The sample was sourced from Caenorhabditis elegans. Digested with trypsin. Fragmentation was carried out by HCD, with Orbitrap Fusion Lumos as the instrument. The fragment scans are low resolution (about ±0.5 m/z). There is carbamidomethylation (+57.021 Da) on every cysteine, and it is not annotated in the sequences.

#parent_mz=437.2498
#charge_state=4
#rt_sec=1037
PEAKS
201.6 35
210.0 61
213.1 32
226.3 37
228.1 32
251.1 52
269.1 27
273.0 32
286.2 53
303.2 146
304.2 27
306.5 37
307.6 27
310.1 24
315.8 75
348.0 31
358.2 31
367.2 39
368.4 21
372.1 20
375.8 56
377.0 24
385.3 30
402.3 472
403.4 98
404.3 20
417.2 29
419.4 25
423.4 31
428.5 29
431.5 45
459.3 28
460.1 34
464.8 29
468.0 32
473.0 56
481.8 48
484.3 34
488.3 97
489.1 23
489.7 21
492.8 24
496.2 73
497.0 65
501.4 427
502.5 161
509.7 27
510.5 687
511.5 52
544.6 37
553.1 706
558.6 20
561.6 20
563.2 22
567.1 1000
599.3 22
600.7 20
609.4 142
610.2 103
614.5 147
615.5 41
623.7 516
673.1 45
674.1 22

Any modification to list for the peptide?
No, nothing to report.

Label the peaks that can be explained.
  303.2 y2
  402.3 y3
  501.4 y4
  614.5 y5
  510.5 b8(2+)
  567.1 b9(2+)
  623.7 b10(2+)
  403.4 y3 M+1
  502.5 y4 M+1
  615.5 y5 M+1

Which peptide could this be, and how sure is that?
RRYEQQTGLLVVQR (near certain, 99%)

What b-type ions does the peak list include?
b8, b9 and b10.

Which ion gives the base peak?
At m/z 567.1 the ion is b9(2+), which denotes the first 9 residues (RRYEQQTGL), charge 2+.

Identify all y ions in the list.
y2, y3, y4 and y5.

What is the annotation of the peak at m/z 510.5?
It is b8(2+) at m/z 510.5: the first 8 residues (RRYEQQTG), charge 2+.